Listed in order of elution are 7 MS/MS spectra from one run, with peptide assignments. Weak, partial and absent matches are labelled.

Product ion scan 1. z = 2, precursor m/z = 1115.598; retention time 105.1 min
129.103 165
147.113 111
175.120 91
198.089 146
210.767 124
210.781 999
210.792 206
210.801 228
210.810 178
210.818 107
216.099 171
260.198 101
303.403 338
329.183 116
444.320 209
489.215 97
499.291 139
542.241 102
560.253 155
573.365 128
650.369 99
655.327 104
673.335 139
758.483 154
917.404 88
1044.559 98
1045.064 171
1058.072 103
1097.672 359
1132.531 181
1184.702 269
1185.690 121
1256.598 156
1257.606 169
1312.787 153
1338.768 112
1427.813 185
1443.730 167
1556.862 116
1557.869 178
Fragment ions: 147.11 -> y1 +K, 260.20 -> y2 +L, 444.32 -> y4 +AI, 573.37 -> y5 +E, 758.48 -> y7 +GK, 1097.67 -> y10 +PEI, 1184.70 -> y11 +S, 1312.79 -> y12 +K, 1427.81 -> y13 +D, 1556.86 -> y14 +E, 216.10 -> b3 +GSA, 329.18 -> b4 +L, 489.22 -> b5 +C(+57.02), 560.25 -> b6 +A, 673.34 -> b7 +L, 917.40 -> b9 +ED, 1132.53 -> b11 +KS, 129.10 -> y1-H2O, 198.09 -> b3-H2O, 542.24 -> b6-H2O, 655.33 -> b7-H2O, 1557.87 -> y14 M+1
Proposed peptide: GSALC(+57.02)ALEDKSPEIGKEAILK as its M+1 isotope
ID confidence: 99%
Formula: C96H165N25O33S; Backbone bonds with an ion: 14 of 20

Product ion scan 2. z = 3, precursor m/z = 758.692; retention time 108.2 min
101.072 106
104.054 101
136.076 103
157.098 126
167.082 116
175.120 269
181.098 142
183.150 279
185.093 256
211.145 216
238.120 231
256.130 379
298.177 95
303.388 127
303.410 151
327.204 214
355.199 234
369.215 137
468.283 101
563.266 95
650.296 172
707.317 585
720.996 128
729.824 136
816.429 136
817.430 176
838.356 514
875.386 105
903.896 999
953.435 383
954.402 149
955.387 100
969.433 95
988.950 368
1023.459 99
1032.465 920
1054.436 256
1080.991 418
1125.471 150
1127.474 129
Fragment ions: no ion series assigned
Proposed peptide: unassigned

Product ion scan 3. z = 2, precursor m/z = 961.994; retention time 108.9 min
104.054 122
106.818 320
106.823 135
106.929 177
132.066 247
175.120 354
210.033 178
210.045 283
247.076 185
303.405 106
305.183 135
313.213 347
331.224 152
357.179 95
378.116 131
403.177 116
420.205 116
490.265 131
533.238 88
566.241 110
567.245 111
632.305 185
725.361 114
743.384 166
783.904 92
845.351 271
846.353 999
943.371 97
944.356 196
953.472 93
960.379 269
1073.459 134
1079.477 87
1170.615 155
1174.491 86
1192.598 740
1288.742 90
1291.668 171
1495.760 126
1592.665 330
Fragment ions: 305.18 -> y3 +TGK, 490.27 -> y5 +GQ, 1192.60 -> y11, 1291.67 -> y12 +V, 1495.76 -> y14 +GF, 783.90 -> y15^2 +A, 357.18 -> b4, 632.31 -> b7 +AGF, 1079.48 -> b11, 953.47 -> precursor-NH3^2
Proposed peptide: AAVDAGFVPNDLQIGQTGK and a sodium ion in place of a proton (+21.982 Da), position not fixed by the fragments
ID confidence: 40%

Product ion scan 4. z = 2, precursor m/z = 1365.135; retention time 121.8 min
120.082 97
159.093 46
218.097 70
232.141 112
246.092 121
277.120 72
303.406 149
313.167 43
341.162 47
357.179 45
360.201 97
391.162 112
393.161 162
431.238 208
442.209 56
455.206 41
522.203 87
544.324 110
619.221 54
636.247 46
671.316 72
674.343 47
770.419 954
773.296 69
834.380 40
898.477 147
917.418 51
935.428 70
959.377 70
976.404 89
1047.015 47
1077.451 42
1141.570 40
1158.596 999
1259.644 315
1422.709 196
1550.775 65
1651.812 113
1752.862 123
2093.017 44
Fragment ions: 232.14 -> y2 +GR, 360.20 -> y3 +Q, 431.24 -> y4 +A, 544.32 -> y5 +I, 770.42 -> y7 +PE, 898.48 -> y8 +Q, 1158.60 -> y10 +PY, 1259.64 -> y11 +T, 1422.71 -> y12 +Y, 1550.78 -> y13 +Q, 1651.81 -> y14 +T, 1752.86 -> y15 +T, 2093.02 -> y18 +PGW, 1047.02 -> y18^2, 246.09 -> b2 +NM, 393.16 -> b3 +F, 522.20 -> b4 +E, 636.25 -> b5 +N, 976.40 -> b8 +PGW, 1077.45 -> b9 +T, 1141.57 -> y10-NH3, 619.22 -> b5-NH3, 773.30 -> b7-NH3, 959.38 -> b8-NH3, 218.10 -> a2, 277.12 -> internal-FE, 341.16 -> internal-PGW, 391.16 -> internal-FEN, 442.21 -> internal-PGWT, 455.21 -> internal-NPGW, 671.32 -> internal-PGWTTQ, 120.08 -> immonium F, 159.09 -> immonium W
Proposed peptide: NMFENPGWTTQYTPYQPEIAQGR as its M+1 isotope
ID confidence: 99%
Formula: C122H174N32O38S; Backbone bonds with an ion: 16 of 22

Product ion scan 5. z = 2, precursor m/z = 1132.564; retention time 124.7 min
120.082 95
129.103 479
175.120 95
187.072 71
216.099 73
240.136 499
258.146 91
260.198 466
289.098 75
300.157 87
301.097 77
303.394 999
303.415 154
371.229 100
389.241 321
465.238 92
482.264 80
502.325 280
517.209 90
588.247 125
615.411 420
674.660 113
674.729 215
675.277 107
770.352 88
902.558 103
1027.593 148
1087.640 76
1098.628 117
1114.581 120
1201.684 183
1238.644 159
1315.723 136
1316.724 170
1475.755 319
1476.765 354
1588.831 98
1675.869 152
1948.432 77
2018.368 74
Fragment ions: 260.20 -> y2 +KL, 389.24 -> y3 +E, 502.33 -> y4 +I, 615.41 -> y5 +L, 902.56 -> y8 +SSI, 1087.64 -> y11 +GGA, 1201.68 -> y13 +GG, 1315.72 -> y14 +N, 1475.76 -> y15 +C(+57.02), 1588.83 -> y16 +I, 1675.87 -> y17 +S, 187.07 -> b2 +GE, 300.16 -> b3 +L, 517.21 -> b5 +GC(+57.02), 588.25 -> b6 +A, 675.28 -> b7 +S, 371.23 -> y3-H2O, 770.35 -> b8-H2O, 216.10 -> internal-GAS, 240.14 -> internal-EK-H2O, 258.15 -> internal-EK, 289.10 -> internal-GC(+57.02)A, 1316.72 -> y14 M+1, 1476.77 -> y15 M+1
Proposed peptide: GELGC(+57.02)ASIC(+57.02)NGGGGASSILIEKL as its M+1 isotope
ID confidence: 99%
Formula: C93H159N27O34S2; Backbone bonds with an ion: 14 of 22

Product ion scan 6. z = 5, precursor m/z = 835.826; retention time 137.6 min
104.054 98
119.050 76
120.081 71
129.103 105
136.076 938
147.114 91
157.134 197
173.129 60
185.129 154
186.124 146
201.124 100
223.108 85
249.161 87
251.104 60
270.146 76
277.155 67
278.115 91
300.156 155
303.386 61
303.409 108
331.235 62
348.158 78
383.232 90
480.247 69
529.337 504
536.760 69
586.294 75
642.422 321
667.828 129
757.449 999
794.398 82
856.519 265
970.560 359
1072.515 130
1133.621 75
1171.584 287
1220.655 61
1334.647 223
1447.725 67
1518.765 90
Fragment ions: 147.11 -> y1 +K, 331.24 -> y3 +AI, 529.34 -> y5 +PT, 642.42 -> y6 +L, 757.45 -> y7 +D, 856.52 -> y8 +V, 970.56 -> y9 +N, 1133.62 -> y10 +Y, 1220.66 -> y11 +S, 185.13 -> b2 +LA, 300.16 -> b3 +D, 1072.52 -> b9, 536.76 -> b9^2, 1171.58 -> b10 +V, 586.29 -> b10^2, 1334.65 -> b11 +Y, 667.83 -> b11^2, 1447.73 -> b12 +L, 1518.77 -> b13 +A, 129.10 -> y1-H2O, 794.40 -> b14-H2O^2, 157.13 -> a2, 173.13 -> internal-SL-CO, 186.12 -> internal-GK, 201.12 -> internal-SL, 223.11 -> internal-YS-CO, 249.16 -> internal-YL-CO, 251.10 -> internal-YS, 270.15 -> internal-PTA, 277.16 -> internal-YL, 278.12 -> internal-YN, 348.16 -> internal-PYS, 383.23 -> internal-LPTA, 104.05 -> immonium M, 136.08 -> immonium Y
Proposed peptide: LADLMERDQVYLASLETLDNGKPYSMSYNVDLPTAIK as its M+1 isotope
ID confidence: 75%
Lower-ranked matches: LADLMERDQVYLASLETLDN(+0.98)GKPYSMSYNVDLPTAIK (10%)

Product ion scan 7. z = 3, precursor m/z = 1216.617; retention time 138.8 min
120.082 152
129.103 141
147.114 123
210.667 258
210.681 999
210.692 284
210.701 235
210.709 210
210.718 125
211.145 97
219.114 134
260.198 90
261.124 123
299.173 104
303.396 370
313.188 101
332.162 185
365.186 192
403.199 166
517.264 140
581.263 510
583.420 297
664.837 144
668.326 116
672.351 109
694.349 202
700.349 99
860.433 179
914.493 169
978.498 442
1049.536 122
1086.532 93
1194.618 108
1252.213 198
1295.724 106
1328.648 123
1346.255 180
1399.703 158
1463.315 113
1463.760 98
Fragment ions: 147.11 -> y1 +K, 365.19 -> y3 +AM(+15.99), 581.26 -> y5 +SE, 694.35 -> y6 +I, 978.50 -> y9 +GNL, 672.35 -> b6, 860.43 -> b8 +ST, 1086.53 -> b10 +PE, 1328.65 -> b12 +EI, 664.84 -> b12^2, 1399.70 -> b13 +A, 700.35 -> b13^2, 129.10 -> y1-H2O, 517.26 -> y5-CH4SO, 914.49 -> y9-CH4SO, 1194.62 -> precursor-CH4SO^3, 299.17 -> internal-AQV, 313.19 -> internal-IAQ, 668.33 -> internal-PEEIAQ
Proposed peptide: TMSRPVSTPEEIAQVATISANGDQAIGNLISEAM(+15.99)K as its M+2 isotope
ID confidence: 75%
Lower-ranked matches: TMSRPVSTPEEIAQVATISAN(+0.98)GDQAIGNLISEAM(+15.99)K as its M+1 isotope (10%)

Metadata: The biological material was derived from Drosophila melanogaster. Digested with trypsin. Fragmentation mode: HCD.